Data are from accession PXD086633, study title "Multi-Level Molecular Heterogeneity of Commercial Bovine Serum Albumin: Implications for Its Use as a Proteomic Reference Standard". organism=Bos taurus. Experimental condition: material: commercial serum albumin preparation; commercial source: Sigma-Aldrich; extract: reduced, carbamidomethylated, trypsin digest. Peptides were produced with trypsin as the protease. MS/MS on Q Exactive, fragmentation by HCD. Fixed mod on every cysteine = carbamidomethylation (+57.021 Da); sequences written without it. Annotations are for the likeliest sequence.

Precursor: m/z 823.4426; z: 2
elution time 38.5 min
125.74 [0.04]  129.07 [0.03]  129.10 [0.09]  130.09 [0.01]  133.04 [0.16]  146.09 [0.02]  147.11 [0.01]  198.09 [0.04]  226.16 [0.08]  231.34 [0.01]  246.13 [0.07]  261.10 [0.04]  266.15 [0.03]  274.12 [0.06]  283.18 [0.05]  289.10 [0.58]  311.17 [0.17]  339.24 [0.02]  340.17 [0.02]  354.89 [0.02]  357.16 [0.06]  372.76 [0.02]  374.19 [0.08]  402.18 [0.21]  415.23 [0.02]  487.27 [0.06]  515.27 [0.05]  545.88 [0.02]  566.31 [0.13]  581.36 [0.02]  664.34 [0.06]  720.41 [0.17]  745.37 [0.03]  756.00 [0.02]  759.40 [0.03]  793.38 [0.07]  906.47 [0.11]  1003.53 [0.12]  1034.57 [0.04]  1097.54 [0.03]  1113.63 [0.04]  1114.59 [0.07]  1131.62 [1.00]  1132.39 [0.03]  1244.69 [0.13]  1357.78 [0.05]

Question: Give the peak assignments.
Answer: b2 at 129.07, y1-18 at 129.10, y1-17 at 130.09, Imm-C(cam) at 133.04, y1 at 147.11, int PK at 226.16, int CL-28 at 246.13, a3 at 261.10, int CL at 274.12, b3 at 289.10, int LPK at 339.24, a4 at 374.19, b4 at 402.18, y3-17 at 415.23, a5 at 487.27, b5 at 515.27, y9^2+ at 566.31, y5 at 664.34, y12^2+ at 759.40, y6 at 793.38, y7 at 906.47, y8 at 1034.57, y9-18 at 1113.63, y9-17 at 1114.59, y9 at 1131.62, y10 at 1244.69, y11 at 1357.78

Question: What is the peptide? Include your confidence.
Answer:
* GACLLPKIETMREK (99%)